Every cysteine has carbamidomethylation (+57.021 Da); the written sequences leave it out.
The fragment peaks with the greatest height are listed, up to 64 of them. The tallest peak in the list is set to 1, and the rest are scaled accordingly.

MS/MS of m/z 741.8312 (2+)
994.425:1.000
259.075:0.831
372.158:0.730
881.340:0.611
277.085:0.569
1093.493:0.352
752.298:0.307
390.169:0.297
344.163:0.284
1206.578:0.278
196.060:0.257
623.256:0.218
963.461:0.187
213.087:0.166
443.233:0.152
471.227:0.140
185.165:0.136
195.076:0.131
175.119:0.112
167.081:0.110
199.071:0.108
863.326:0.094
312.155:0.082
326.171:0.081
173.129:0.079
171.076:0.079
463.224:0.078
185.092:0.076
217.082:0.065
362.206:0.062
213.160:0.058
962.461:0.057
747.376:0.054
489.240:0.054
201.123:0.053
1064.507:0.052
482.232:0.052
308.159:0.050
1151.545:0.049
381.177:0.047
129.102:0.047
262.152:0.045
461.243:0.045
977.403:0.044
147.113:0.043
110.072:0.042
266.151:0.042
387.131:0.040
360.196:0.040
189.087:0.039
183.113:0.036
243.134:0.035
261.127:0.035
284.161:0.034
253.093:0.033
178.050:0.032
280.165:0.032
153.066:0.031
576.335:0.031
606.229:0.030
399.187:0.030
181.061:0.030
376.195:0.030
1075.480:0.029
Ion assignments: y1 (175.12), internal-LV-CO (185.17), b2-CH4SO (213.09), internal-LV (213.16), internal-IE (243.13), b2-H2O (259.08), internal-M(+15.99)L (261.13), y2 (262.15), b2 (277.09), b3-CH4SO (326.17), internal-M(+15.99)LV (360.20), b3-H2O (372.16), y3 (376.20), b3 (390.17), a4 (461.24), y4 (463.22), b4-H2O (471.23), b4 (489.24), y5-NH3 (606.23), y5 (623.26), y6 (752.30), y7-H2O (863.33), y7 (881.34), y8-NH3 (977.40), y8 (994.43), y9-H2O (1075.48), y9 (1093.49), y10 (1206.58)
Proposed sequence: EM(+15.99)LVIEECSNSR - almost certain, 99%
Chemical formula: C58H99N17O24S2; Mass error: -0.8 ppm; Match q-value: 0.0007; Specificity: one end was not made by the enzyme; Residues the ladder does not order: E1-M2

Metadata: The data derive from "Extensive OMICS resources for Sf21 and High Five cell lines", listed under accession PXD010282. Organisms in this study: Spodoptera frugiperda and Trichoplusia ni. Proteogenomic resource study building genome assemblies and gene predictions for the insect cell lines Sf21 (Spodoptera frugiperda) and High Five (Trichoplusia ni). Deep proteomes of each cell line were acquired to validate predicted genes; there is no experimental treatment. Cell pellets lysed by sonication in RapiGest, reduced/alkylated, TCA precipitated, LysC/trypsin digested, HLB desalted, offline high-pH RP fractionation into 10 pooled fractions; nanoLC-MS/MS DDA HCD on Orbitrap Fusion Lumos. Experimental condition: strain: Sf21; material: cells; extract: tryptic peptides, high pH reversed-phase prefractionated; method: MaxQuant Andromeda peak list, HCD FTMS. Protease used: trypsin. The peak lists were processed by MaxQuant, which moves fragments of known charge to their 1+ m/z.